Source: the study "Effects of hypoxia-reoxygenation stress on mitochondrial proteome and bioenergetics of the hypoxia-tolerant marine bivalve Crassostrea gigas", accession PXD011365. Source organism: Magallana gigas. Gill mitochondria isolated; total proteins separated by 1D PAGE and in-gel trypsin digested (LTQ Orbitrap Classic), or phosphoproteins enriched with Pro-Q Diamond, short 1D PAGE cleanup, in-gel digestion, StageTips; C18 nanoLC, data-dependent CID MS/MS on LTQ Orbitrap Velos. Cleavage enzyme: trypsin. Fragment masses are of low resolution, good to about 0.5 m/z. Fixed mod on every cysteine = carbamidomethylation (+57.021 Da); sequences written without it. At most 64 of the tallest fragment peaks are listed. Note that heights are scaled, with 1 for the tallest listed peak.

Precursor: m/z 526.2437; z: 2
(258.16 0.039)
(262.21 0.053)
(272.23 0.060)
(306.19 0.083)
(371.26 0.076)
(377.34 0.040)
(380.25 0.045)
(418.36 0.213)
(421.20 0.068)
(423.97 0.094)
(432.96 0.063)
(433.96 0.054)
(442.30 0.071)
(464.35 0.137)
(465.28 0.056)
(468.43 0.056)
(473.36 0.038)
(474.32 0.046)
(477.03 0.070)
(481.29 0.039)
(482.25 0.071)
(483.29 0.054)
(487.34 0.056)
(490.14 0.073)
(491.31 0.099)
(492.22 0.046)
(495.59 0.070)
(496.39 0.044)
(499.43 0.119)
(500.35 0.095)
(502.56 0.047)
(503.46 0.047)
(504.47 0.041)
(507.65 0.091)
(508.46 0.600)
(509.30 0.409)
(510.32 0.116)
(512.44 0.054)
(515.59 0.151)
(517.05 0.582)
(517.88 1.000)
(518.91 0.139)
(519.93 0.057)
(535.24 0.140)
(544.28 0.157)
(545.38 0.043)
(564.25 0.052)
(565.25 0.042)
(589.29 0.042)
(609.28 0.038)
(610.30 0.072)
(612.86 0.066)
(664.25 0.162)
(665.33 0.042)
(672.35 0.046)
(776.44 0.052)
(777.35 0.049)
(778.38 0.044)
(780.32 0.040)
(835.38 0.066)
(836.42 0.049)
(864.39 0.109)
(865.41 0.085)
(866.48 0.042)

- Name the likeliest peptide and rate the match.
    TDYQGNTPR (confidence 0.98)

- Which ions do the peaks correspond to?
  272.23 is y2; 380.25 is b3; 418.36 is y7^2; 487.34 is y4; 490.14 is b4-18; 491.31 is b4-17; 508.46 is b4; 517.05 is parent-18^2; 544.28 is y5; 545.38 is y5 M+1; 672.35 is y6; 780.32 is b7; 835.38 is y7

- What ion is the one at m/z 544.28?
  mz=544.28; ion=y5; description=the last 5 residues (GNTPR), charge 1+